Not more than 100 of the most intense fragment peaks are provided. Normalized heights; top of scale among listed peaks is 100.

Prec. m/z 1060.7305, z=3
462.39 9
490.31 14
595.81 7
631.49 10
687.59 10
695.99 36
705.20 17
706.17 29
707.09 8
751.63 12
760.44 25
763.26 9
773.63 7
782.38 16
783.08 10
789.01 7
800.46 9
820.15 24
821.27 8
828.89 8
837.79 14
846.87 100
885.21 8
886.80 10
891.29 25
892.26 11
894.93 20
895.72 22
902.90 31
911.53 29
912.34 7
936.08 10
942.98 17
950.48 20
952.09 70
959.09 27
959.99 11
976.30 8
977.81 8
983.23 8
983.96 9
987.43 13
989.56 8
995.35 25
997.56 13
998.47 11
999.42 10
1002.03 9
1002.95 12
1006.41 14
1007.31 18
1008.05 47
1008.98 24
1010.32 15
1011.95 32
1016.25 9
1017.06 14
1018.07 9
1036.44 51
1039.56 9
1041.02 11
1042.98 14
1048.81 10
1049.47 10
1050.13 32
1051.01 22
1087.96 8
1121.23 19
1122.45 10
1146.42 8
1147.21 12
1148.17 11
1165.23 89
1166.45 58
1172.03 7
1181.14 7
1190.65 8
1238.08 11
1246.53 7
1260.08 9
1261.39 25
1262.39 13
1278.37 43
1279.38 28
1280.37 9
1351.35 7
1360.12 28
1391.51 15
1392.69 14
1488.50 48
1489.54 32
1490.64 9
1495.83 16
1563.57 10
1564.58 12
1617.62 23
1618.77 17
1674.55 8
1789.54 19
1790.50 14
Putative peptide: [TMT6plex]-MESEGGADDS[Phospho]AEEGDLLDDDDNEDRGD - 99%
Calculated mass: 3179.1721 Da; Error: -0.8 ppm; Bonds covered: 16 of 26; Protein: Heterogeneous nuclear ribonucleoproteins C1/C2 (HNRNPC, P07910); Residues: 251-277; Neutral mass: 3179.170 Da; Peptide ends: one end was not made by the enzyme; Order not fixed by the main ion series: M1-E4, G6-A7, S10-A11, N22-E23, D24-D27
Peak assignments: 595.81 b10-H3PO4 2+ | 705.20 y6 | 706.17 b4 | 707.09 b4 M+1 | 760.44 b13-H3PO4 2+ | 763.26 b5 | 782.38 y14 2+ | 789.01 b14-H3PO4 2+ | 820.15 y7 | 821.27 y7 M+1 | 828.89 b14-H2O 2+ | 837.79 b14 2+ or y15-H2O 2+ | 846.87 y15 2+ | 891.29 b7 | 892.26 b7 M+1 | 895.72 b15 2+ | 902.90 b16-H3PO4 2+ | 911.53 y16 2+ | 952.09 b16 2+ | 1006.41 b8 | 1008.05 b17 2+ | 1017.06 b18-H3PO4 2+ | 1050.13 y9 | 1051.01 y9 M+1 | 1087.96 y19 2+ | 1121.23 b9 | 1147.21 y10-H2O | 1148.17 y10-H2O M+1 | 1165.23 y10 | 1246.53 b22-H3PO4 2+ | 1261.39 b11-H3PO4 | 1262.39 b11-H3PO4 M+1 | 1278.37 y11 | 1279.38 y11 M+1 | 1360.12 b23 2+ | 1391.51 y12 | 1392.69 y12 M+1 | 1488.50 b12 | 1489.54 b12 M+1 | 1563.57 y14 | 1674.55 b14 | 1789.54 b15 | 1790.50 b15 M+1

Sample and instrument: The sample analysed here came from Homo sapiens. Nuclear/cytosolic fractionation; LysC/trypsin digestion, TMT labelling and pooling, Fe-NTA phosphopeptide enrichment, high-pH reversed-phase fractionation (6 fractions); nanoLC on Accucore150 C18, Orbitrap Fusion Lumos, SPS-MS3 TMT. Experimental condition: strain: HEK293T; material: cells; extract: phosphopeptide enrichment (Fe-NTA); fraction: 3. Enzyme: trypsin. The instrument in this experiment was Orbitrap Fusion Lumos; ions were fragmented by CID. Fragments were measured at unit resolution, so match them within 0.5 m/z.